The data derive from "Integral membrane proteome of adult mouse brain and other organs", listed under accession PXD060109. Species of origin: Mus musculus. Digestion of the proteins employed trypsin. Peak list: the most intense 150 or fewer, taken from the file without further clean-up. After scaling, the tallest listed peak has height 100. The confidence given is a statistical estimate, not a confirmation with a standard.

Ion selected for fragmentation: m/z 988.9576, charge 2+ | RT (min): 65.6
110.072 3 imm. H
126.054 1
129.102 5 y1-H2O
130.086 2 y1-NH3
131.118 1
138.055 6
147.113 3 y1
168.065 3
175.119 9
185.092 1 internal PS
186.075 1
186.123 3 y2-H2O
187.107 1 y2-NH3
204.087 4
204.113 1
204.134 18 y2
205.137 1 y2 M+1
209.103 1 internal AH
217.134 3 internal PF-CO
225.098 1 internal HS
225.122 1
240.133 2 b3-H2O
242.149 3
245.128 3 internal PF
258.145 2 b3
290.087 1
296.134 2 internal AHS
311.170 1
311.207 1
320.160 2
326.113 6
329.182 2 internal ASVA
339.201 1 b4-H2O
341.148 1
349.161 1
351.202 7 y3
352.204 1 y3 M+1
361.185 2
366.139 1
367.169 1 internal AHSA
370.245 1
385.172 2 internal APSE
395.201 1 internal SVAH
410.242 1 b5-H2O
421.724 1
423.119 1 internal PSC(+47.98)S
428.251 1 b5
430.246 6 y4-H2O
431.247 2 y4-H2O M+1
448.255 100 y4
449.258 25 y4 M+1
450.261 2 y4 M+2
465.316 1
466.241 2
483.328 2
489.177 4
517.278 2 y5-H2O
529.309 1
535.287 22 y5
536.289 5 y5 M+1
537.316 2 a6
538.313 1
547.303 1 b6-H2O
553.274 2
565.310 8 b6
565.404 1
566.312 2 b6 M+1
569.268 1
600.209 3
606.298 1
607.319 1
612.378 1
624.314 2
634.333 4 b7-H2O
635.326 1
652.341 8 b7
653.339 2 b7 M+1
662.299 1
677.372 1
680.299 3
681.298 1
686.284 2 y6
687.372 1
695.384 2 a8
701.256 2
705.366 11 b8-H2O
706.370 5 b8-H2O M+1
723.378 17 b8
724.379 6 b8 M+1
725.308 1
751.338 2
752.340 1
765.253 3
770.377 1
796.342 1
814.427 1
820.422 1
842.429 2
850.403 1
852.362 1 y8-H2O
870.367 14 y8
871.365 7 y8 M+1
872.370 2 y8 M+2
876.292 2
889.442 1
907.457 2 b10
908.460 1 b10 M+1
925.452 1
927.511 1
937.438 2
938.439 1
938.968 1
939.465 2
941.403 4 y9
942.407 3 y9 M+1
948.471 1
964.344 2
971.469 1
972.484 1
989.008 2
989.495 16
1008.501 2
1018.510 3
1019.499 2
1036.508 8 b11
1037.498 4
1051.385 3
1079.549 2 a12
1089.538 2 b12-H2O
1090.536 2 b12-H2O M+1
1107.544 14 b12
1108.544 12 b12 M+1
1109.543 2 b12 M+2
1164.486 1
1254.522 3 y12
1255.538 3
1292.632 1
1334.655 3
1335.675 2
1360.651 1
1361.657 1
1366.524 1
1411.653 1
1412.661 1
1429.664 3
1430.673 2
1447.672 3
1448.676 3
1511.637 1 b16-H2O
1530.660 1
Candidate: VASVAHSAPSEAPSC(+47.98)SPFGK, strong, 90%
Modified residues: trioxidation on C15
Monoisotopic mass: 1975.8946 Da
Mass error: +3.1 ppm
Explained intensity: 69%
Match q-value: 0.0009
Protein's organism: Mus musculus
Measured neutral mass: 1975.901 Da